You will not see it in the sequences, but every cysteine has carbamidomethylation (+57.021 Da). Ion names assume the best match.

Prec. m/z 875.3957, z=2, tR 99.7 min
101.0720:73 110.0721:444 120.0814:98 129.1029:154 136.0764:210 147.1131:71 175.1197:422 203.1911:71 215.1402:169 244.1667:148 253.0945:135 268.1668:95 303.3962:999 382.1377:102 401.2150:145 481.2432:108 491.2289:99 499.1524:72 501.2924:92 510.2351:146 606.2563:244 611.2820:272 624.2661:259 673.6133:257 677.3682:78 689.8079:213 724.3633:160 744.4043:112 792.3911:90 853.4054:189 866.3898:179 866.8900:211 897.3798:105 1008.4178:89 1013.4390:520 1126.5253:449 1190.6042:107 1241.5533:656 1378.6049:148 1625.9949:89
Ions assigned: y1 +R (175.1197) | y4 +GYD (510.2351) | y5 +T (611.2820) | y6 +I (724.3633) | y7 +E (853.4054) | y8 +C (1013.4390) | y9 +L (1126.5253) | y10 +D (1241.5533) | y11 +H (1378.6049) | y11++ (689.8079) | b5 (624.2661) | b7 +LC (897.3798) | b4-H2O (491.2289) | b5-H2O (606.2563) | b8-H2O (1008.4178) | a2 (215.1402) | p-H2O++ (866.3898) | p-NH3++ (866.8900) | int HD (253.0945) | int EHD (382.1377) | immonium H (110.0721) | immonium Y (136.0764)
Top candidate: ELEHDLCEITGYDR, 0.99
Modifications: only the fixed ones
Elemental formula: C73H112N20O28S
Organism: Drosophila melanogaster
Residues whose order the peaks leave open: E1-E3, G11-D13

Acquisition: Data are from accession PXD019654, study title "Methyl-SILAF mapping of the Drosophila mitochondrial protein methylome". Sample organism: Drosophila melanogaster. The proteins were cleaved with trypsin. Frag. method: HCD.